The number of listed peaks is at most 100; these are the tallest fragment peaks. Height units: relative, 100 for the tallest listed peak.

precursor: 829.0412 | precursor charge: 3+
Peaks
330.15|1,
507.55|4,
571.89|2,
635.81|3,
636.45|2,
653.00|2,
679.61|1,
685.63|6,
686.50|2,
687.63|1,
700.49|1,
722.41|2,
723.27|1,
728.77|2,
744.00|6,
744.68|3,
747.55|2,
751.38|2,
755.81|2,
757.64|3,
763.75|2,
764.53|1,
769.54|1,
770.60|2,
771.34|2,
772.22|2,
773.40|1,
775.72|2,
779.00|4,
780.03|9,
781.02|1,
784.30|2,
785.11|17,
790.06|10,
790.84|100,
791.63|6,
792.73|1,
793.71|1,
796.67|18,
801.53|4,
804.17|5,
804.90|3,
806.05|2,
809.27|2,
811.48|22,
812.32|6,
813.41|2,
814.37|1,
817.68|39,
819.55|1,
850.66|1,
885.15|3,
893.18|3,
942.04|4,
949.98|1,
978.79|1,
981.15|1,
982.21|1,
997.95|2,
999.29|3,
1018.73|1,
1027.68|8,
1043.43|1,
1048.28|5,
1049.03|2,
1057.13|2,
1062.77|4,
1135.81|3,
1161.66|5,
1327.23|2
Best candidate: QSSEGNNS[+79.9663]DSEQEAKKPTDIIK (fairly confident, 90%)
Mods: phosphorylation on S8
Molecular formula: C97H162N29O45P
Monoisotopic mass: 2484.1017 Da
Bonds covered: 10 of 21
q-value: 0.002
Measured neutral mass: 2484.102 Da
Order not shown by the fragments: Q1-S2, S3-E4, G5-N6, S10-E11, A14-D19, I20-K22
Fragment ions:
507.55,y9++
571.89,y10++
635.81,y11++
744.00,y13++
801.53,y14++
885.15,y15++
942.04,y16++
1027.68,y18++
1135.81,y20++
757.64,y20+++
1057.13,b19++
893.18,y16-H3PO4++
796.67,parent-H3PO4+++

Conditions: Sample from Arabidopsis thaliana. Experimental condition: material: guard cell protoplasts; extract: phosphopeptide enrichment (HAMMOC titania). The peptides come from proteins digested with trypsin. Spectra were acquired on LTQ Orbitrap. Fragment m/z values are accurate only to about 0.5.